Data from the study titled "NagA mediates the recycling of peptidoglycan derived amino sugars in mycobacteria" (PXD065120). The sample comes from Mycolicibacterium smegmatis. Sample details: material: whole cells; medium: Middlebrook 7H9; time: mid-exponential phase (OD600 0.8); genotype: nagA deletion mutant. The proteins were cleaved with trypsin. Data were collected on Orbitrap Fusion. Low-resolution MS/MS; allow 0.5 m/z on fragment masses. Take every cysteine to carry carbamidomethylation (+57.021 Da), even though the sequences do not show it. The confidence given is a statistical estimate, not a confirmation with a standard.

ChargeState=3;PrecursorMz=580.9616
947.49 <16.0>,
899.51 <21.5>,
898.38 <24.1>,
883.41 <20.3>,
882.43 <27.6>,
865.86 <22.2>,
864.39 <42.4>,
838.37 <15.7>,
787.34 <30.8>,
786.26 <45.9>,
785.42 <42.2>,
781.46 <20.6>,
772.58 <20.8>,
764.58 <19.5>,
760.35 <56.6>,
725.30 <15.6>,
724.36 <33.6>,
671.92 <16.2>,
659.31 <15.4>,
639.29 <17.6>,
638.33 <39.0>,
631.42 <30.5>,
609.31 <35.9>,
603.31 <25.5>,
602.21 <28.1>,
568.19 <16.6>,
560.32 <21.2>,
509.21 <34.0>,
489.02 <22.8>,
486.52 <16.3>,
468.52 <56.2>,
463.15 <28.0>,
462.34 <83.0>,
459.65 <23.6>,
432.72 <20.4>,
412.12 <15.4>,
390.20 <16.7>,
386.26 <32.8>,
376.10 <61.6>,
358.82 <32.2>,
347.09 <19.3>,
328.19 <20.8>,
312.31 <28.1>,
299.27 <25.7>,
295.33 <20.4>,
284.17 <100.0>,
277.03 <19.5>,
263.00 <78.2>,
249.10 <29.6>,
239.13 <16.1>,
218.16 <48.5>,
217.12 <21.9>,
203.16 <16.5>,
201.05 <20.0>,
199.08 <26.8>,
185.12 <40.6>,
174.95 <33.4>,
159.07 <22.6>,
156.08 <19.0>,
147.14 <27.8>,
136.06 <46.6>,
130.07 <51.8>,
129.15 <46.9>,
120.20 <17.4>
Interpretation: RAAYFDGTVEAYLHK
Estimated confidence: 0.99
Precursor mass error: -0.1 ppm
Explained intensity: 34%
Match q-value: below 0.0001
Protein match: Elongation factor Ts (tsf, A0QVB9)
Position in protein: 136-150
Species: Mycolicibacterium smegmatis
Neutral mass: 1739.863 Da
Peak assignments:
147.14 y1
284.17 y2
560.32 y4
631.42 y5
760.35 y6
509.21 y9^2
299.27 b3
462.34 b4
609.31 b5
724.36 b6
781.46 b7
882.43 b8
432.72 b8-H2O^2
129.15 a1 or y1-H2O
120.20 imm. F
136.06 imm. Y
463.15 b4 iso1
725.30 b6 iso1